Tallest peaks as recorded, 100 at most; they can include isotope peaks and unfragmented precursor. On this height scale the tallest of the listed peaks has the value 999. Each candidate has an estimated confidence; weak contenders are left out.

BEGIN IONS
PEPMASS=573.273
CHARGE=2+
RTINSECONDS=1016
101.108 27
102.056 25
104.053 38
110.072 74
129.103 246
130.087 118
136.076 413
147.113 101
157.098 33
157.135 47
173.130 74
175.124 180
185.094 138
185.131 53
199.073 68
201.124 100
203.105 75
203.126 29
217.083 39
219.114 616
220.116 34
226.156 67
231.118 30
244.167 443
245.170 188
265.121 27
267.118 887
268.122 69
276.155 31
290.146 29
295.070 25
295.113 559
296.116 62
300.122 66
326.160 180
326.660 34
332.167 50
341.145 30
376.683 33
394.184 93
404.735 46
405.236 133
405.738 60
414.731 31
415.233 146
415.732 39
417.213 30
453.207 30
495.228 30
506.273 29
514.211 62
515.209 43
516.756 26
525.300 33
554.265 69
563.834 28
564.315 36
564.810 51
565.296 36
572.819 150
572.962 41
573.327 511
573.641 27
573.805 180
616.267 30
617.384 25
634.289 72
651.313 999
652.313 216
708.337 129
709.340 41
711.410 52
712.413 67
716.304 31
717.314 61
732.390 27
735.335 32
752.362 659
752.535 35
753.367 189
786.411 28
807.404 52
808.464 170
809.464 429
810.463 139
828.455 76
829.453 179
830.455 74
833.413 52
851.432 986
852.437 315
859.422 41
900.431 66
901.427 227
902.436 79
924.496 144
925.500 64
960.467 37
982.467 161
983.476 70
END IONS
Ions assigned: y2 +DR at 290.146, y3 +Y at 453.207, y4 +T at 554.265, y5 +P at 651.313, y5^2 at 326.160, y6 +T at 752.362, y6^2 at 376.683, y7 +V at 851.432, y8 +M at 982.467, b2 +YM at 295.113, b3 +V at 394.184, b4 +T at 495.228, y5-NH3 at 634.289, y6-NH3 at 735.335, y7-H2O at 833.413, y7-H2O^2 at 417.213, a2 at 267.118, internal VT-CO at 173.130, internal VT at 201.124, internal MV at 231.118, internal TY at 265.121, internal MVT at 332.167, imm M at 104.053, imm Y at 136.076, a2 13C at 268.122, b2 13C at 296.116, y5^2 13C at 326.660, y5 13C at 652.313, y6 13C at 753.367, y7 13C at 852.437, y8 13C at 983.476
ID: YMVTPTYDR, probability 0.99
Mods: none
Chemical formula: C51H76N12O16S
Intensity explained: 49%
Cleavages seen: 7 of 8
Species: Acididesulfobacillus acetoxydans
Precursor neutral mass: 1144.531 Da
Residues the ladder does not order: D8-R9

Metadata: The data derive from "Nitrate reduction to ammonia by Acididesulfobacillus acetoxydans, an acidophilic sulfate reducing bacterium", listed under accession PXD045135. Origin (species): Acididesulfobacillus acetoxydans. Sample conditions: strain: DSM 29876; material: cells; medium: anoxic basal medium with glycerol and yeast extract; time: mid-exponential phase; treatment: sulfate as electron acceptor (20 mM sulfate). Cleaved with trypsin. The measurements used Orbitrap Exploris 480 as the mass spectrometer and HCD for fragmentation.